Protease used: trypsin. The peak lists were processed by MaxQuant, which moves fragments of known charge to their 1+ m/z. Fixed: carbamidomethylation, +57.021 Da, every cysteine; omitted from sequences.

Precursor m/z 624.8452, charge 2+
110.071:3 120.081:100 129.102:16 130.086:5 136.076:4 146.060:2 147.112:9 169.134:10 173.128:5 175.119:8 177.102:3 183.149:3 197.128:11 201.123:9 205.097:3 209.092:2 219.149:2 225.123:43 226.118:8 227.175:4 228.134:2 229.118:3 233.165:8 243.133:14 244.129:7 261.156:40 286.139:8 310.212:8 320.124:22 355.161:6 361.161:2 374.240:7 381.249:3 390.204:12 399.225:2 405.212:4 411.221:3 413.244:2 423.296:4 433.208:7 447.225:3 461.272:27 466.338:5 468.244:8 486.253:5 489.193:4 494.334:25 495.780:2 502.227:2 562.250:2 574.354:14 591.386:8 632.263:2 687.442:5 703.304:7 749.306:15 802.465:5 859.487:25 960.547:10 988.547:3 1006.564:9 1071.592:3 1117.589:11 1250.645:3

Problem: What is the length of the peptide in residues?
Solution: It has 11 residues.

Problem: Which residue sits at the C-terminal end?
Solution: It is lysine (K).

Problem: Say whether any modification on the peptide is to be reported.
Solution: Yes, the following: acetylation on the N-terminus.

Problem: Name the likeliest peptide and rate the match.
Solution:
  (+42.01)-SLFGDILSINK (confident)

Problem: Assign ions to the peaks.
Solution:
120.081	imm F
129.102	y1-H2O
130.086	y1-NH3
147.112	y1
173.128	int LS-CO
177.102	int FG-CO
201.123	int LS
205.097	int FG
225.123	b2-H2O
227.175	int IL
228.134	int IN
229.118	int DI
243.133	b2
244.129	y2-NH3
261.156	y2
286.139	int GDI
320.124	int FGD
374.240	y3
390.204	b3
399.225	int GDIL
433.208	int LFGD
447.225	b4
461.272	y4
562.250	b5
574.354	y5
687.442	y6
802.465	y7
859.487	y8
988.547	b9
1006.564	y9

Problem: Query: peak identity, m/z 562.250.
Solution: m/z 562.250: b5, the first 5 residues (SLFGD), charge 1+.

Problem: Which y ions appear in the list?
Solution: y1, y2, y3, y4, y5, y6, y7, y8 and y9.